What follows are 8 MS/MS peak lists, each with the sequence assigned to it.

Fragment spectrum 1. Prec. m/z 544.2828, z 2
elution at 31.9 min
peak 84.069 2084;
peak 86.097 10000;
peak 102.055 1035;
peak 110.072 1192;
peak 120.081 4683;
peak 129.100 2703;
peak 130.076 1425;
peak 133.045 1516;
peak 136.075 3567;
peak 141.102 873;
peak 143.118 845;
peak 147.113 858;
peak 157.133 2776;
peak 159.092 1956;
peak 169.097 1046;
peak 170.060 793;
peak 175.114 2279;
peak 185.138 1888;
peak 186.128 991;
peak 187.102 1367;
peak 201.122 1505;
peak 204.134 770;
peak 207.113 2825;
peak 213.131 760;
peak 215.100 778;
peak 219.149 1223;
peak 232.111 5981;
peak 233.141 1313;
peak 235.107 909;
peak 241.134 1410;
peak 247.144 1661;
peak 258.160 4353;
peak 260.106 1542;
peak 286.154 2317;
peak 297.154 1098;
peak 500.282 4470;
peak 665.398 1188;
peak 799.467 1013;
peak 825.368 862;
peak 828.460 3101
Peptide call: C(cam)VYTIYIR
Confidence in the match: fairly high
Chemical formula: C50H78N12O13S; Calculated mass: 1086.5532 Da; Precursor error: -2.0 ppm; Share of listed intensity explained: 32%; Backbone bonds with an ion: 2 of 7; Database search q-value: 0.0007
Interpreted peaks:
ion	m/z
L/I immonium	86.097
a2	232.111
Y immonium	136.075
y6	828.460
b2	260.106
a1	133.045
y5	665.398

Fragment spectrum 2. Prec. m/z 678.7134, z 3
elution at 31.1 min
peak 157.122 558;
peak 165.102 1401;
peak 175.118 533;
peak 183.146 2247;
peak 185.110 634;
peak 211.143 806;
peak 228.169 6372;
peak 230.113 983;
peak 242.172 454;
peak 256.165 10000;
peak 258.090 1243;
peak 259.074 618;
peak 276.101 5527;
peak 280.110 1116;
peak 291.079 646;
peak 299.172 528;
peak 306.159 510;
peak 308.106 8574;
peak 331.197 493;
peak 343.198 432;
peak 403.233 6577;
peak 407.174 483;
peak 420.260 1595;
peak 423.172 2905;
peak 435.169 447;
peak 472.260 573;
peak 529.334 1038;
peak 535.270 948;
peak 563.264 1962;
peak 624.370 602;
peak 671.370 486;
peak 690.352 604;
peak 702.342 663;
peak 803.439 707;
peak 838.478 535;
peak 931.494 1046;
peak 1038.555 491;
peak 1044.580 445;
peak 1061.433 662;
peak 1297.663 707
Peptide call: PITQIAIGTTAEATHPTALK
Confidence in the match: fairly high
Chemical formula: C90H152N24O29; Calculated mass: 2033.1157 Da; Precursor error: +1.3 ppm; Share of listed intensity explained: 25%; Backbone bonds with an ion: 6 of 19; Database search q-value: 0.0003
Interpreted peaks:
ion	m/z
y5-H2O++	256.165
a2	183.146
y5	529.334
b2	211.143
y13	1297.663
b6	624.370
y8	838.478
y10	1038.555
int(ITQ)	343.198

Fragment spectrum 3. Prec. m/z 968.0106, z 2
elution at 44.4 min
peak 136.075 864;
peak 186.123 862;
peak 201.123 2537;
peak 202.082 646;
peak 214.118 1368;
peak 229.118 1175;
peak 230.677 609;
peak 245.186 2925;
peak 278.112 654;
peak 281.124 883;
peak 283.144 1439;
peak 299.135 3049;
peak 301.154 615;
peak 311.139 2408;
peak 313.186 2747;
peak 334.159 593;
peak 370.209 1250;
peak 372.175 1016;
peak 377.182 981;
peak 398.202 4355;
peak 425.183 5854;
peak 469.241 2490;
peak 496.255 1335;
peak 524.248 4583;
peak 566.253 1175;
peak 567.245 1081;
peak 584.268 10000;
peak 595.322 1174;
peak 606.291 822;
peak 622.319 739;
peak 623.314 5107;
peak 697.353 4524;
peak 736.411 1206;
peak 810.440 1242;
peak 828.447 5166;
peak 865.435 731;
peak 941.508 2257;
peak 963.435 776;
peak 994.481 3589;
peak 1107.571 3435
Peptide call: FYNVVIEELPSNVADLI
Confidence in the match: high
Chemical formula: C90H139N19O28; Calculated mass: 1934.0037 Da; Precursor error: +1.5 ppm; Share of listed intensity explained: 85%; Backbone bonds with an ion: 9 of 16; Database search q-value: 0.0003
Interpreted peaks:
ion	m/z
int(PSNVAD)	584.268
b3	425.183
y8	828.447
b5	623.314
b4	524.248
int(PSNV)	398.202
b8	994.481
b9	1107.571
int(PSN)	299.135
y2	245.186
int(NVV)	313.186
int(DL-CO)	201.123
int(PSNVA)	469.241
b2	311.139
a2	283.144
int(NV)	214.118
a4	496.255
y8-H2O	810.440
b6	736.411
int(DL)	229.118
a5	595.322
int(IEE)	372.175
int(YNV)	377.182
int(PSN-H2O)	281.124
Y immonium	136.075
int(NV-CO)	186.123
b5-NH3	606.291
b7	865.435
int(YN)	278.112
int(SN)	202.082

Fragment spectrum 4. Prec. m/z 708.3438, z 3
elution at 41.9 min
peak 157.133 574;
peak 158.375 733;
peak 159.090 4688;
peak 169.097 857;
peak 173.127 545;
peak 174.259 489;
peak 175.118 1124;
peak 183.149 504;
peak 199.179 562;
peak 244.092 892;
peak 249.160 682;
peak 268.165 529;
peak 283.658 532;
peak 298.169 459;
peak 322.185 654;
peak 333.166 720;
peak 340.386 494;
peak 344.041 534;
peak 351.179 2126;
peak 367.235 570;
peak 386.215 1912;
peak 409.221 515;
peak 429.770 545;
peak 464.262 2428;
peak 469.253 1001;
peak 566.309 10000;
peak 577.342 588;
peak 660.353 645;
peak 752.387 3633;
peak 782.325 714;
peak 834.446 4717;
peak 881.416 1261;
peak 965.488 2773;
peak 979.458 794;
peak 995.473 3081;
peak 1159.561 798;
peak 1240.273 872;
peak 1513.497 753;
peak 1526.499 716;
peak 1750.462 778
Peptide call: NVHILQEMYNEWPFFR
Confidence in the match: high
Chemical formula: C100H139N25O25S; Calculated mass: 2122.0095 Da; Precursor error: +0.0 ppm; Share of listed intensity explained: 71%; Backbone bonds with an ion: 12 of 15; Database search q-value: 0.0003
Interpreted peaks:
ion	m/z
y4	566.309
b7	834.446
W immonium	159.090
y5	752.387
y7	995.473
b8	965.488
b4	464.262
b3	351.179
y6	881.416
y1	175.118
y3	469.253
int(NE)	244.092
b3-H2O	333.166
y2	322.185
b5	577.342
y4++	283.658

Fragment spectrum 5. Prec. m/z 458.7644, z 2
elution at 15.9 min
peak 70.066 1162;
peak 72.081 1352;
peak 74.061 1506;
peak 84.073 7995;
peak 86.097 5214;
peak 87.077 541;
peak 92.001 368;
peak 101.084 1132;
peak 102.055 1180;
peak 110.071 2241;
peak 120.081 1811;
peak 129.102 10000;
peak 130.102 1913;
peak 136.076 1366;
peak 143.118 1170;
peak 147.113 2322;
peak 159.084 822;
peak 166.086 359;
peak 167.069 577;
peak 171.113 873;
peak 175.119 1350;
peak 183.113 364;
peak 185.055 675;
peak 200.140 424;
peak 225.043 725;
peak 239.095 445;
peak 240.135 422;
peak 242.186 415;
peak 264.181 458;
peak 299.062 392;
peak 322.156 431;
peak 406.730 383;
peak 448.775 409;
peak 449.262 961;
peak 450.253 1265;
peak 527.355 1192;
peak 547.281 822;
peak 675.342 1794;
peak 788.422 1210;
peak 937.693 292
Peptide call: KLQDAVSR
Confidence in the match: high
Chemical formula: C38H69N13O13; Calculated mass: 915.5138 Da; Precursor error: +0.5 ppm; Share of listed intensity explained: 23%; Backbone bonds with an ion: 4 of 7; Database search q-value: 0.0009
Interpreted peaks:
ion	m/z
L/I immonium	86.097
y6	675.342
V immonium	72.081
y1	175.119
precursor-NH3++	450.253
y7	788.422
y5	547.281
b2	242.186

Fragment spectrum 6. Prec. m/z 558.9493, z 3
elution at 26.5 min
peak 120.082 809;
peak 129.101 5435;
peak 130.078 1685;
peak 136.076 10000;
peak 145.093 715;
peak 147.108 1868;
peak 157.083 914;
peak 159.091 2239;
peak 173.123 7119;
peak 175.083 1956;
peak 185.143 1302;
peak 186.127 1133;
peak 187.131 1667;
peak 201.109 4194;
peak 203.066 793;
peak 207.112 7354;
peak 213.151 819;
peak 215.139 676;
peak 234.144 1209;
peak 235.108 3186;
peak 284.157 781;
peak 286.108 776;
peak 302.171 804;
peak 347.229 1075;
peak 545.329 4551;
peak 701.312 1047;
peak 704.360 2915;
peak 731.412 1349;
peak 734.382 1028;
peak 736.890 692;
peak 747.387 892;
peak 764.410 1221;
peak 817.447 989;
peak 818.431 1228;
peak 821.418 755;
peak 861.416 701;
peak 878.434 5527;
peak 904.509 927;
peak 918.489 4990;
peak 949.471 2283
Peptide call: DSTGKPDDKWPTISK
Confidence in the match: fairly high
Chemical formula: C73H115N19O26; Calculated mass: 1673.8261 Da; Precursor error: +0.0 ppm; Share of listed intensity explained: 21%; Backbone bonds with an ion: 6 of 14; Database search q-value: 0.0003
Interpreted peaks:
ion	m/z
y1-H2O	129.101
y5	545.329
W immonium	159.091
y6	731.412
y2	234.144
y3	347.229
b7	701.312
b2	203.066
y13++	736.890

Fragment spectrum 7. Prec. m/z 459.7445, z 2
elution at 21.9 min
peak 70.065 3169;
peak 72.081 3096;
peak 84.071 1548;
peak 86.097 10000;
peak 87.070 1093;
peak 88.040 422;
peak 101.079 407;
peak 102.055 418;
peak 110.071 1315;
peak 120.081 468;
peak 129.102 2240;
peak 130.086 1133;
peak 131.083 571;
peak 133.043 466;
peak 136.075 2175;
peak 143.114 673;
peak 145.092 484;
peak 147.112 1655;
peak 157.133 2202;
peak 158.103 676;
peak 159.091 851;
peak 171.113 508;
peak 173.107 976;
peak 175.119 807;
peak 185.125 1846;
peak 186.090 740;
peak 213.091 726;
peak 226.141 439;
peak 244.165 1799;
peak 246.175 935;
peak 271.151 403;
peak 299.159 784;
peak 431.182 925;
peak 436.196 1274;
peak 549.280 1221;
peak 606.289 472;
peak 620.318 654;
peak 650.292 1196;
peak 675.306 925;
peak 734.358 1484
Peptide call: LANAITC(cam)R
Confidence in the match: high
Chemical formula: C37H67N13O12S; Calculated mass: 917.4753 Da; Precursor error: -0.9 ppm; Share of listed intensity explained: 38%; Backbone bonds with an ion: 5 of 7; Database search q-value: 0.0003
Interpreted peaks:
ion	m/z
L/I immonium	86.097
a2	157.133
b2	185.125
y6	734.358
y3	436.196
y4	549.280
y1	175.119
y5	620.318
C(cam) immonium	133.043

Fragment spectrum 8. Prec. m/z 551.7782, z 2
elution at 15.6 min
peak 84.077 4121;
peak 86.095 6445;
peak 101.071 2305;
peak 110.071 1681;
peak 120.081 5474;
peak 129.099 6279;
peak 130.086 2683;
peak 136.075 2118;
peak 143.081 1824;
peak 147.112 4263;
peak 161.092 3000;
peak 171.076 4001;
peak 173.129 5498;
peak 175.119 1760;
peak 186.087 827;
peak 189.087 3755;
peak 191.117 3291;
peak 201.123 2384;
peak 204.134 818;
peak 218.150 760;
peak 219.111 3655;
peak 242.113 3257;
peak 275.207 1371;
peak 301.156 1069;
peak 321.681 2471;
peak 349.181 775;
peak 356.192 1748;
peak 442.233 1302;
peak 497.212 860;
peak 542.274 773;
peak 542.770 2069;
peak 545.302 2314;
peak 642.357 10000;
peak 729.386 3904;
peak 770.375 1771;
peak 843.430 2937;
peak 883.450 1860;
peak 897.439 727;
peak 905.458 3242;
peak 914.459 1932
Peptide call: STANSPPVSSR
Confidence in the match: high
Chemical formula: C44H75N15O18; Calculated mass: 1101.5415 Da; Precursor error: +0.4 ppm; Share of listed intensity explained: 41%; Backbone bonds with an ion: 7 of 10; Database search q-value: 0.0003
Interpreted peaks:
ion	m/z
y6	642.357
b2-H2O	171.076
y7	729.386
b2	189.087
b3-H2O	242.113
a2	161.092
y8	843.430
y6++	321.681
y5	545.302
precursor-H2O++	542.770
y9	914.459
y1	175.119
y7-H2O++	356.192
int(AN)	186.087
y3	349.181
y9-NH3	897.439

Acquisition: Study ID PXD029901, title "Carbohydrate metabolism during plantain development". Sample origin: Musa AAB Group. Conditions of this sample: material: fruit pulp; extract: phenol extraction, ammonium acetate precipitation, tryptic digest. Cleavage enzyme: trypsin. The measurements were made on Q Exactive.